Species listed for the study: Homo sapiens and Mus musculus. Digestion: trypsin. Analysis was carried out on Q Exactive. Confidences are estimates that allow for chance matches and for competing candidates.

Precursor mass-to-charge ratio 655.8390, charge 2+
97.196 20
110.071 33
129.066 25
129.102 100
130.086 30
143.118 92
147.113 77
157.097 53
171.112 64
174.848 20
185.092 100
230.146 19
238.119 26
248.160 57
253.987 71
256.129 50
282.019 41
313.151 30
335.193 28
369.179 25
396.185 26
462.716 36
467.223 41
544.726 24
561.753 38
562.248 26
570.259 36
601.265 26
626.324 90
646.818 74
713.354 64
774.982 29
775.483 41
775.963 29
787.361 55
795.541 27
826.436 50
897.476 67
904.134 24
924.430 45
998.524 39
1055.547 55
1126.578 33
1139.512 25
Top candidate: SPAGTALSPSGHTK
Estimated confidence: 99%
PTMs: none; Chemical formula: C55H91N17O20; Theoretical neutral mass: 1309.6626 Da; Precursor mass error: +0.6 ppm; Share of listed intensity explained: 54%; Bonds covered: 9 of 13; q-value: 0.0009; From protein: Pyrroline-5-carboxylate reductase 1, mitochondrial (PYCR1, P32322); Neutral mass: 1309.663 Da; Order not shown by the fragments: S1-P2, P9-H12
Fragment ions:
110.071 → imm. H
129.066 → int AG
129.102 → y(1)-H2O
130.086 → y(1)-NH3
147.113 → y(1)
157.097 → a(2)
185.092 → b(2)
230.146 → y(2)-H2O
238.119 → b(3)-H2O
248.160 → y(2)
256.129 → b(3)
313.151 → b(4)
396.185 → b(5)-H2O
467.223 → b(6)-H2O
626.324 → y(6)
713.354 → y(7)
826.436 → y(8)
897.476 → y(9)
998.524 → y(10)
1055.547 → y(11)
1126.578 → y(12)